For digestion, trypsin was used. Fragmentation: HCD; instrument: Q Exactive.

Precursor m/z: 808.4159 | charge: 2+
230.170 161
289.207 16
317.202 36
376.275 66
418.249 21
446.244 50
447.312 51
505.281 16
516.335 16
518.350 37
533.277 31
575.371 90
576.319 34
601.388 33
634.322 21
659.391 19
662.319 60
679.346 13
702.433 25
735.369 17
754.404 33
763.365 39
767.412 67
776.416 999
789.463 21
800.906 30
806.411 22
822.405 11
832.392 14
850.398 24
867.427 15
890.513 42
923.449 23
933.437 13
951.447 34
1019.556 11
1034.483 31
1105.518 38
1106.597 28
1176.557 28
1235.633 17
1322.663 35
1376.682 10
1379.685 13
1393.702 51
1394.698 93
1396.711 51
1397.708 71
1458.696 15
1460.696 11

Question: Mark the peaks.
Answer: 376.275 [y1 +K[TMT6plex]] | 447.312 [y2 +A] | 518.350 [y3 +A] | 317.202 [b1 +[TMT6plex]-S] | 446.244 [b2 +E] | 533.277 [b3 +S] | 662.319 [b4 +E] | 763.365 [b5 +T] | 850.398 [b6 +S] | 951.447 [b7 +T] | 601.388 [y4-CH4SO] | 702.433 [y5-CH4SO] | 789.463 [y6-CH4SO] | 890.513 [y7-CH4SO] | 1019.556 [y8-CH4SO] | 1235.633 [y10-CH4SO] | 832.392 [b6-H2O] | 933.437 [b7-H2O] | 1034.483 [b8-CH4SO] | 1105.518 [b9-CH4SO] | 1176.557 [b10-CH4SO] | 289.207 [a1] | 418.249 [a2] | 505.281 [a3] | 634.322 [a4] | 735.369 [a5] | 822.405 [a6] | 923.449 [a7] | 776.416 [precursor-CH4SO++] | 230.170 [cleaved tag]

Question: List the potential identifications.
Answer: {"[TMT6plex]-SESETSTM[Oxidation]AAK[TMT6plex]": "99%"}

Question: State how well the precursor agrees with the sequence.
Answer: Calc. m/z 808.4161, error -0.2 ppm.

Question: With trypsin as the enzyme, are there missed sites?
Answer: No.

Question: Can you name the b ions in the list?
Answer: b1, b2, b3, b4, b5, b6 and b7.

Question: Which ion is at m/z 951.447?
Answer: What appears at m/z 951.447 is b7, namely the first 7 residues (SESETST), charge 1+.